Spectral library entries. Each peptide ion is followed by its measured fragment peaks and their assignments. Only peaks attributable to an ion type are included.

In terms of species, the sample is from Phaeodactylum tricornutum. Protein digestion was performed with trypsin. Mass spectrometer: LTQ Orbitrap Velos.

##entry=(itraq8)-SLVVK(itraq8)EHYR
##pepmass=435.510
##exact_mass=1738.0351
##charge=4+
mz	norm. int.	ion
110.071	70	H immonium
175.119	121	y1
238.124	55	y3++
293.639	43	y4-H2O++
302.645	36	y4++
338.182	75	y2
346.199	76	y5+++
379.221	173	y6+++
392.240	321	b1
412.244	140	y7+++
431.011	115	precursor-H2O++++
431.263	97	precursor-NH3++++
449.937	102	y8+++
475.240	147	y3
477.328	44	a2
487.314	70	b2-H2O
505.324	582	b2
518.793	873	y5++
568.327	1000	y6++
604.283	239	y4
604.393	447	b3
617.862	412	y7++
632.905	54	b6++
674.402	69	y8++
703.463	25	b4
How sure: probable

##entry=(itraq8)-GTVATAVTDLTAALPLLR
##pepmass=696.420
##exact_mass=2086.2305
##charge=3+
mz	norm. int.	ion
498.339	870	y4
611.424	583	y5
633.386	118	b4
682.460	844	y6
690.414	610	precursor-H2O+++
716.423	77	b5-H2O
734.432	122	b5
753.498	790	y7
787.466	90	b6-H2O
805.468	394	b6
854.546	1000	y8
904.530	416	b7
1082.647	150	y10
1120.608	459	b9
1183.704	302	y11
How sure: confident